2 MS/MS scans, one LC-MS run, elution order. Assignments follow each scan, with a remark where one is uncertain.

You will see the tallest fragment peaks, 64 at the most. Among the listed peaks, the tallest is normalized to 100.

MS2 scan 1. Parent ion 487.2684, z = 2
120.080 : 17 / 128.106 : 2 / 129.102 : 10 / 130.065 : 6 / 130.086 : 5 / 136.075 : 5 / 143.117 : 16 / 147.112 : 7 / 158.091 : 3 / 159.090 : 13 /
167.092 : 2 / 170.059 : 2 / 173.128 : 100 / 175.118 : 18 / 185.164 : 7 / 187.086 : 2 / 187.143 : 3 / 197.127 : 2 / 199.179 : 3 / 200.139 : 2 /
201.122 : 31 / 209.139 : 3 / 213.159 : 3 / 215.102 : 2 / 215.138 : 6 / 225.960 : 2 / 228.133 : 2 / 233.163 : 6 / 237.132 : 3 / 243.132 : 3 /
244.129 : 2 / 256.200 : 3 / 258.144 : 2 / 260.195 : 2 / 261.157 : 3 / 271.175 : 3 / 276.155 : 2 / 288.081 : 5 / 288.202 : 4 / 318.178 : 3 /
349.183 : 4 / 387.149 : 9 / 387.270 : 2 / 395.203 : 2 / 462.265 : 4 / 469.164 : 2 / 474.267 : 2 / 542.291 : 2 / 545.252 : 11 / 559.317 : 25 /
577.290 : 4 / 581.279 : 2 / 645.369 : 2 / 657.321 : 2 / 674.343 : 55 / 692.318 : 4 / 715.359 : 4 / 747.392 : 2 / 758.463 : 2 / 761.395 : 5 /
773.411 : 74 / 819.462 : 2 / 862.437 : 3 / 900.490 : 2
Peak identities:
* 175.12 = y1 +R
* 288.20 = y2 +L
* 387.27 = y3 +V
* 559.32 = y4 +D[Carbamidomethyl]
* 674.34 = y5 +D
* 773.41 = y6 +V
* 201.12 = b2 +SL
* 158.09 = y1-NH3
* 271.18 = y2-NH3
* 542.29 = y4-NH3
* 657.32 = y5-NH3
* 173.13 = a2
* 185.16 = int. LV-CO
* 213.16 = int. LV
* 215.10 = int. VD
* 288.08 = int. DD[Carbamidomethyl]
* 387.15 = int. VDD[Carbamidomethyl]
Best hit: SLVDD[Carbamidomethyl]VLR (75%)

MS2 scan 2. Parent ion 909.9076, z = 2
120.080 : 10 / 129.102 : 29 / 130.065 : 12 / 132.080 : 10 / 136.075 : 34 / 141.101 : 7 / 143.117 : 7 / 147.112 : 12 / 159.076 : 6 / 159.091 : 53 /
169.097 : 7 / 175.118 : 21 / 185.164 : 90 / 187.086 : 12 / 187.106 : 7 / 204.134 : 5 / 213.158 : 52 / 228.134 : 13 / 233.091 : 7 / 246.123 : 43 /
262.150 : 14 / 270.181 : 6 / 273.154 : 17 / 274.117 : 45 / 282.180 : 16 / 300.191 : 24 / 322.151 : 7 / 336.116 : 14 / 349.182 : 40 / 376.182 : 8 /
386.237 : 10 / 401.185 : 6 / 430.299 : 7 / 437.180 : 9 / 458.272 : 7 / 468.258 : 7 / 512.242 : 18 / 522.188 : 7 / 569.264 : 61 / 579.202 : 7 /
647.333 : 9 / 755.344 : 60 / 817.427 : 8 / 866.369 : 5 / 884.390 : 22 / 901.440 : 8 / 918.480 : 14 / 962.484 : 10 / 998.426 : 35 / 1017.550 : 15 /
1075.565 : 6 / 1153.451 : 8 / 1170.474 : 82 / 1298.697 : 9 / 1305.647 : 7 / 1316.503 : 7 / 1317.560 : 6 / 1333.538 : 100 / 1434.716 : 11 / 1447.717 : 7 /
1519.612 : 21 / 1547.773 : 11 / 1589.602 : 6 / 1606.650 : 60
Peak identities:
* 175.12 = y1 +R
* 262.15 = y2 +S
* 349.18 = y3 +S
* 512.24 = y4 +Y
* 569.26 = y5 +G
* 755.34 = y6 +W
* 884.39 = y7 +E
* 998.43 = y8 +N
* 1170.47 = y9 +D[Carbamidomethyl]
* 1333.54 = y10 +Y
* 1519.61 = y11 +W
* 1606.65 = y12 +S
* 213.16 = b2 +LV
* 300.19 = b3 +S
* 866.37 = y7-H2O
* 1153.45 = y9-NH3
* 1316.50 = y10-NH3
* 282.18 = b3-H2O
* 468.26 = b4-H2O
* 185.16 = a2
* 169.10 = int. VS-H2O
* 187.11 = int. VS
* 246.12 = int. SW-CO
* 274.12 = int. SW
* 336.12 = int. YD[Carbamidomethyl]
* 437.18 = int. SWY
* 579.20 = int. YD[Carbamidomethyl]NE
* 136.08 = imm Y
* 159.09 = imm W
Best hit: LVSWYD[Carbamidomethyl]NEWGYSSR (90%)

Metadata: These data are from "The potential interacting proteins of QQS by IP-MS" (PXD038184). Sample source (organism): Arabidopsis thaliana. The study looks for proteins that interact with QQS during Arabidopsis pollen development. Anther proteins from wild type and from plants overexpressing tagged QQS (35S:QQS-Flag or 35S:QQS-GFP) at flower stages 12-15 were immunoprecipitated with anti-Flag or GFP-Trap beads and analysed by mass spectrometry. Experimental condition: material: anthers; time: flower stage 12-15; extract: immunoprecipitate. Enzyme used for proteolysis: trypsin. Run on LTQ, fragmented with HCD.